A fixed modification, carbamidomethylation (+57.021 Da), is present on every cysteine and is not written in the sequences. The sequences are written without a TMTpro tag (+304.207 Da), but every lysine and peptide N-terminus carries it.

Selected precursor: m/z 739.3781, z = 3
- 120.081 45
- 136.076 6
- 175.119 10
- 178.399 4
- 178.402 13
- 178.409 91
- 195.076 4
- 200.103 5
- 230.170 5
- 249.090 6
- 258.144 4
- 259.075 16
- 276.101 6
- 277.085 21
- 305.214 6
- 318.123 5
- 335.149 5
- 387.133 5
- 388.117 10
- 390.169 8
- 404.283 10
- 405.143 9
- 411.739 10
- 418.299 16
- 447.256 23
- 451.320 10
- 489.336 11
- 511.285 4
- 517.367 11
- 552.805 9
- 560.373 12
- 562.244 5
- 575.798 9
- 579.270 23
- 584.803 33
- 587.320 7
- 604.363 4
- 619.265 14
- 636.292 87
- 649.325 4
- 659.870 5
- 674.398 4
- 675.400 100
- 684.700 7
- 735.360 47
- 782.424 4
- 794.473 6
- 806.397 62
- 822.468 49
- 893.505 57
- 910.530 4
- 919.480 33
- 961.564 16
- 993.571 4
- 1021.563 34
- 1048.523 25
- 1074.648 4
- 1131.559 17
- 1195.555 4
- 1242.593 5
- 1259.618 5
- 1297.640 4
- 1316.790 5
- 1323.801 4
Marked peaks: y(1) = 175.119; y(2) = 335.149; y(4) = 579.270; y(5) = 636.292; y(6) = 735.360; y(7) = 806.397; y(8) = 919.480; y(9) = 1048.523; y(10) = 1195.555; b(1) = 418.299; b(2) = 489.336; b(3) = 560.373; b(4) = 675.400; b(5) = 822.468; b(6) = 893.505; b(7) = 1021.563; b(9) = 1297.640; y(2)-NH3 = 318.123; y(4)-NH3 = 562.244; y(5)-NH3 = 619.265; y(10)-CH4SO = 1131.559; y(11)-CH4SO = 1259.618; a(5) = 794.473; a(7) = 993.571; internal-AQ = 200.103; internal-M(+15.99)E-CO = 249.090; internal-M(+15.99)E-H2O = 259.075; internal-QM(+15.99) = 276.101; internal-M(+15.99)E = 277.085; internal-QM(+15.99)E-H2O = 387.133; internal-M(+15.99)EL = 390.169; internal-QM(+15.99)E = 405.143; imm. F = 120.081; tag ion = 305.214
Call: LAADFAQM(+15.99)ELAVGPFCR (high, 99%)
Modified residues: oxidation on M8
Chemical formula: C92[13C]7H155N23[15N]2O28S2
Calculated monoisotopic mass: 2215.1090 Da
Backbone bonds with an ion: 15 of 16
Source protein: Conserved oligomeric Golgi complex subunit 5 (COG5, Q9UP83)
Residues: 722-738
Protein's organism: Homo sapiens
Precursor neutral mass: 2215.112 Da
Residues the ladder does not order: P14-F15

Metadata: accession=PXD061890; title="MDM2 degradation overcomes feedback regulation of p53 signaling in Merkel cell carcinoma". The sample under study is from Homo sapiens. For digestion, trypsin was used. Note that the data were acquired on Orbitrap Fusion Lumos with HCD fragmentation.